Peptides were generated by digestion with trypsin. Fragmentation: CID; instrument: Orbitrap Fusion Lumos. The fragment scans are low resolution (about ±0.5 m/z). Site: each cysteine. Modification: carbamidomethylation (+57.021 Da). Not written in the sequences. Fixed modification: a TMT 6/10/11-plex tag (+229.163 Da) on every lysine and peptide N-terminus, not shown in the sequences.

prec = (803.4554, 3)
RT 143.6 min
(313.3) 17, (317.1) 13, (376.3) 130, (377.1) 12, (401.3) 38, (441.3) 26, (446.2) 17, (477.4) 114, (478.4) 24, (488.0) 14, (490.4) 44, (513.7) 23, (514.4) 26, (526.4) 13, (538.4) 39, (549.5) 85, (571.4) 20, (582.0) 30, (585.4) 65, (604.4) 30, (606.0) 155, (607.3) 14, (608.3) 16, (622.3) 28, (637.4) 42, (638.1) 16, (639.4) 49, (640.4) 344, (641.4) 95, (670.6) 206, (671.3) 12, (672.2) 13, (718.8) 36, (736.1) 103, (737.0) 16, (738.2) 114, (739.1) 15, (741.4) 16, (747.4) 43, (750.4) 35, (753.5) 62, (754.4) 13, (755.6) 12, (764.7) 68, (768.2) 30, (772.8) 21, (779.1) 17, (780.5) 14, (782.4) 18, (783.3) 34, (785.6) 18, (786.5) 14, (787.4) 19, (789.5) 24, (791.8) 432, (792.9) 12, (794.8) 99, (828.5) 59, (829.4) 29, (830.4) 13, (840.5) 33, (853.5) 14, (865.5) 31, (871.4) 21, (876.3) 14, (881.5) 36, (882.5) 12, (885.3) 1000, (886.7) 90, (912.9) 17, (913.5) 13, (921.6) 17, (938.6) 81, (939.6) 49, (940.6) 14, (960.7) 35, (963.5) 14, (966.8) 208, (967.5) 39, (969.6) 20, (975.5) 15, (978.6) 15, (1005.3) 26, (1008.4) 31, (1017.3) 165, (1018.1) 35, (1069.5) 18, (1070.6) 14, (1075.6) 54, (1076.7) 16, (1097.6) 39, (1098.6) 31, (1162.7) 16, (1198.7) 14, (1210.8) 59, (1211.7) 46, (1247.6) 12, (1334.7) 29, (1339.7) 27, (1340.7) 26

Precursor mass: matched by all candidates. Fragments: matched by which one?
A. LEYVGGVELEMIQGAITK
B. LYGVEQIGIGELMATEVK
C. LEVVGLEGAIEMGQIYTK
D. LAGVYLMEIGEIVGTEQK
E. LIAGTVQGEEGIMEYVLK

Option C, LEVVGLEGAIEMGQIYTK.

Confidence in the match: 0.99
Interpreted peaks: y1 = 376.3; y1 13C = 377.1; y5^2+ = 441.3; y2 = 477.4; y2 13C = 478.4; b9^2+ = 549.5; b10^2+ = 606.0; y3-18 = 622.3; y3 = 640.4; y3 13C = 641.4; b11^2+ or b4 = 670.6; b12^2+ = 736.1; y4 = 753.5; y4 13C = 754.4; b14^2+ = 828.5; b6 = 840.5; y5 = 881.5; y5 13C = 882.5; b15^2+ = 885.3; y6 = 938.6; y6 13C = 939.6; b16^2+ = 966.8; b17^2+ = 1017.3; b9 = 1097.6; b9 13C = 1098.6; b10 = 1210.8; b10 13C = 1211.7; b11 = 1339.7; b11 13C = 1340.7